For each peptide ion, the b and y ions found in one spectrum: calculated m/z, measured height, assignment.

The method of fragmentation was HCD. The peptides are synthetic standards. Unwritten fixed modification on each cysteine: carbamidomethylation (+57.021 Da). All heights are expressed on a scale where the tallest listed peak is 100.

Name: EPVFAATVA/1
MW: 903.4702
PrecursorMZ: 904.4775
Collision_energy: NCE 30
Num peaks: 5
326.171 46 b3
473.239 51 b4
544.277 100 b5
615.314 73 b6
716.361 38 b7

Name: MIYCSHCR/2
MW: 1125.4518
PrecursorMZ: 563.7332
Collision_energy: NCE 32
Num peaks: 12
175.119 7 y1
245.132 24 b2
335.150 8 y2
360.139 9 y5++
408.195 3 b3
441.671 40 y6++
472.209 7 y3
498.213 13 y7++
559.241 30 y4
719.271 42 y5
882.335 100 y6
995.419 13 y7

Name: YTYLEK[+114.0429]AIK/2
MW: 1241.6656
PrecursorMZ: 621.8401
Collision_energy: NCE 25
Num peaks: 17
147.113 18 y1
260.197 8 y2
265.118 41 b2
331.234 9 y3
428.182 10 b3
489.785 40 y7++
540.308 13 y8++
541.266 6 b4
573.372 15 y4
670.308 3 b5
702.414 42 y5
815.499 48 y6
912.446 4 b6
978.562 100 y7
983.483 7 b7
1079.609 21 y8
1096.567 12 b8